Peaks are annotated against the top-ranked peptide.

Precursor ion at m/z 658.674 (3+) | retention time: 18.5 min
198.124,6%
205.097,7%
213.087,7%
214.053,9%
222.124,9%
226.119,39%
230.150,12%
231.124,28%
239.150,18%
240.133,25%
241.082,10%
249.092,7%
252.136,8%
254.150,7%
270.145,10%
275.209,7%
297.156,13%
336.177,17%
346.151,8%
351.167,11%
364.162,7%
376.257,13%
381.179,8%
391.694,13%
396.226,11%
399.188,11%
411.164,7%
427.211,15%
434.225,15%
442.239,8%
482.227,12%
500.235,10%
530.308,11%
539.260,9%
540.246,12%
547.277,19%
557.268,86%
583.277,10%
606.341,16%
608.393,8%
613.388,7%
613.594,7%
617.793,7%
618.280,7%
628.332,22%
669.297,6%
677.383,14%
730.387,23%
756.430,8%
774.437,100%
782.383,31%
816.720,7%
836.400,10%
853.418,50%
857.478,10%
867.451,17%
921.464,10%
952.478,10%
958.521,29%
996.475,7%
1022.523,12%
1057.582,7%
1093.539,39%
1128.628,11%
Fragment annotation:
y2 +KK: 275.21
y3 +T: 376.26
y5 +TE: 606.34
y6 +A: 677.38
y7 +P: 774.44
y8 +M[Oxidation]: 921.46
y9 +T: 1022.52
b4: 442.24
b5 +D: 557.27
b7 +PQ: 782.38
b7 2+: 391.69
b8 +A: 853.42
b8 2+: 427.21
b9 +V: 952.48
y7-H2O: 756.43
y8-CH4SO: 857.48
y9-CH4SO: 958.52
y11-CH4SO: 1128.63
b2-H2O: 239.15
b2-NH3: 240.13
b5-H2O: 539.26
b5-NH3: 540.25
b8-NH3: 836.40
internal PQ-CO: 198.12
internal DP: 213.09
internal PQ: 226.12
internal TK: 230.15
internal TM[Oxidation]: 249.09
internal PAT-H2O: 252.14
internal PAT: 270.15
internal PQA: 297.16
internal PQAV: 396.23
internal PATE: 399.19
internal PATET: 500.24
internal PATETK: 628.33
Potential peptides:
* KQNADPQAVTM[Oxidation]PATETKK | 0.99
Formula: C82H140N24O30S
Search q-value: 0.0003
Source protein: Melanoma-associated antigen D2 (MAGED2, Q9UNF1)
Taxon: Homo sapiens
Observed mass: 1973.000 Da
Residues whose order the peaks leave open: K1-A4, P6-Q7, T14-E15

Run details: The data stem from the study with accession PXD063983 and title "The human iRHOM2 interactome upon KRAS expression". Sample: Homo sapiens. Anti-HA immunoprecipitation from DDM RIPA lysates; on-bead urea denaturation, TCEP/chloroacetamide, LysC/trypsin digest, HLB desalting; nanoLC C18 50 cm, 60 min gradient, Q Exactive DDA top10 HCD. The sample: material: cells (anti-HA immunoprecipitate); genotype: empty vector; treatment: KRAS G12V expression; medium: DMEM high glucose with 10% FBS; extract: anti-HA pull-down, on-bead tryptic digest. Proteins were cut into peptides with trypsin. Instrument: Q Exactive (fragmentation by HCD).